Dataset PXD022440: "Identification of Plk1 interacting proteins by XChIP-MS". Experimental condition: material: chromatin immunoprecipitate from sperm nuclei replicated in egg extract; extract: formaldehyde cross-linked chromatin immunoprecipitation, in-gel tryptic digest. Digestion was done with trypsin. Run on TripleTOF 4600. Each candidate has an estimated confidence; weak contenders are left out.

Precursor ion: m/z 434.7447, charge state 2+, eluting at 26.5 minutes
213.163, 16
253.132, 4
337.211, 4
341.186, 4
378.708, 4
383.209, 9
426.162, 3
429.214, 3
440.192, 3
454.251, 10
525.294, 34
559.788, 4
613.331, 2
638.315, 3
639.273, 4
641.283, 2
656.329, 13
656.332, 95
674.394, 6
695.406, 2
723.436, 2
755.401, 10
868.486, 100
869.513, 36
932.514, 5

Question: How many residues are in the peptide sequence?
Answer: 8 residues long.

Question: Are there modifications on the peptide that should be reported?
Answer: No reportable modification.

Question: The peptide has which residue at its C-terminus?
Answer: Arginine, written R.

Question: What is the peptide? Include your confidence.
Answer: LVMAAAHR - 99%

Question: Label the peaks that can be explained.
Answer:
ion	m/z
prec	868.486
y(5)	525.294
b(2)	213.163
y(6)	656.329
y(4)	454.251
y(7)	755.401
y(3)	383.209

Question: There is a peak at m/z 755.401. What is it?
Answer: The peak at m/z 755.401 comes from y(7), that is, the last 7 residues (VMAAAHR), charge 1+.

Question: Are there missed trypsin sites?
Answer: No site was missed.

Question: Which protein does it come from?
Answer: Trifunctional enzyme subunit beta, mitochondrial (hadhb.S, Q7ZTL0), residues 433 to 440 (shared; other genes: 1).